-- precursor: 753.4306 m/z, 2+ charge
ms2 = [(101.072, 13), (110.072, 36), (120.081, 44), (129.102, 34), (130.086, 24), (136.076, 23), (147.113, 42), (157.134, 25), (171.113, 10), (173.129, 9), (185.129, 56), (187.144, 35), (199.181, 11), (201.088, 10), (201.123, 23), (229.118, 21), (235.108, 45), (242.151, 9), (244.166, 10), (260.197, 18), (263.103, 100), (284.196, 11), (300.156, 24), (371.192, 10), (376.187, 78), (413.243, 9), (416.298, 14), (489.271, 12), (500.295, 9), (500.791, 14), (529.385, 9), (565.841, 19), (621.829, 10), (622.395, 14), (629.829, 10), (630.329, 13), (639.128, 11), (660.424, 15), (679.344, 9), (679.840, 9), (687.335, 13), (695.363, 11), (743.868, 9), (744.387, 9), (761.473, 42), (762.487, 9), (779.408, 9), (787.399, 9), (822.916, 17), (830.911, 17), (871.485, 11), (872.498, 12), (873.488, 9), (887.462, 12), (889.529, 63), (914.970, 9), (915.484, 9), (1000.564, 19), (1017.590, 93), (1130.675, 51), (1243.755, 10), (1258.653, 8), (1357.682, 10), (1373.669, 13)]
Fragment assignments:
y1 +K 147.113
y2 +I 260.197
y3 +R 416.298
y4 +L 529.385
y5 +M 660.424
y6 +T 761.473
y7 +Q 889.529
y8 +Q 1017.590
y9 +L 1130.675
y9²⁺ 565.841
y10 +L 1243.755
b2 +DF 263.103
b3 +L 376.187
b4 +L 489.271
y1-H2O 129.102
y1-NH3 130.086
y7-NH3 872.498
y8-NH3 1000.564
y8-H2O²⁺ 500.295
a2 235.108
int(LQ) 242.151
Q immonium 101.072
F immonium 120.081
Sequence: DFLLQQTMLRIK (almost certain, 99%)
Mass error: +2.0 ppm; Explained intensity: 57%; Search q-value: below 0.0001; Protein's organism: Mus musculus

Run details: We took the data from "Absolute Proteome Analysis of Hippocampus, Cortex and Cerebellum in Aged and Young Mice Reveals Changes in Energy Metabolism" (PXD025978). The sample under study is from Mus musculus. Digestion was done with trypsin. The measurements used Q Exactive HF as the mass spectrometer and HCD for fragmentation.